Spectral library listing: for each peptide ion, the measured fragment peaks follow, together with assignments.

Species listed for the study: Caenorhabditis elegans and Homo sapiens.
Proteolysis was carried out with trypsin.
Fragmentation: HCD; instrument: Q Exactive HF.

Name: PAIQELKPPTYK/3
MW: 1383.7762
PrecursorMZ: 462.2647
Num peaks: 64
101.07 7 imm(Q)
104.05 19
110.07 4
120.08 71
120.09 4
129.09 3
129.10 100 y1-H2O
130.09 21 y1-NH3
131.12 6
136.08 14 imm(Y)
138.05 5
141.10 26 a2
143.12 4
147.11 23 y1
157.13 16
169.10 32 b2
175.12 7
185.13 5
185.16 6
188.07 10
191.12 63
197.13 4
213.16 5
219.08 7
219.11 17
221.32 4
233.09 24
242.15 20
258.11 10
261.09 37
261.12 4
262.14 13
282.18 6 b3
296.16 6 internal PPT
303.65 10
310.17 6 y2
313.19 4 internal AIQ
332.16 9
338.18 53
341.22 4
342.16 3
371.19 10 internal IQE
373.21 7
375.22 10
410.24 7 b4
442.23 4 internal AIQE
459.22 4 internal PPTY
470.26 31
477.23 8
488.31 7
508.27 8 y4
539.28 9 b5
550.26 17
571.34 3
583.34 9
587.32 7 y5-H2O
605.33 48 y5
635.34 5 b6-NH3
642.38 19
663.34 12
706.38 21
733.42 5 y6
792.39 5
975.54 5 y8
ID confidence: 99%